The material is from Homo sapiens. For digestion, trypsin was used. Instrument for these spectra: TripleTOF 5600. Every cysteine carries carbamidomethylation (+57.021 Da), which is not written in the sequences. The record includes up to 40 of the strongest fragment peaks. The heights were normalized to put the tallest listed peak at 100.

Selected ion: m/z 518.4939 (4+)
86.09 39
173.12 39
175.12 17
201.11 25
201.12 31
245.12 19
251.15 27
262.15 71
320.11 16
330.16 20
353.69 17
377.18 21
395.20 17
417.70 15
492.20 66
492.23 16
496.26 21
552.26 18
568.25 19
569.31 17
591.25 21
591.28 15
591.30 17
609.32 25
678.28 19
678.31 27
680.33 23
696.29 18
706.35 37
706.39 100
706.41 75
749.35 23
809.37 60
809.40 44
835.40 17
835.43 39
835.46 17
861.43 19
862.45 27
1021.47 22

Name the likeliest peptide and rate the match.
IHVSDQELQSANASVDDSR
Match probability: 0.99

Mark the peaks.
| m/z | ion |
|---|---|
| 262.15 | y2 |
| 492.20 | y4 |
| 809.37 | b7 |
| 86.09 | immonium L/I |
| 678.31 | y6 |
| 251.15 | b2 |
| 680.33 | b6 |
| 749.35 | y7 |
| 1021.47 | y10 |
| 377.18 | y3 |
| 552.26 | b5 |
| 175.12 | y1 |
| 591.28 | y5 |

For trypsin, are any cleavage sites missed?
No.

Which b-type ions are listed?
b2, b5, b6 and b7.

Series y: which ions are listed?
y1, y2, y3, y4, y5, y6, y7 and y10.

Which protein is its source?
Ubiquitin-like modifier-activating enzyme 1 (UBA1, P22314), residues 807 to 825.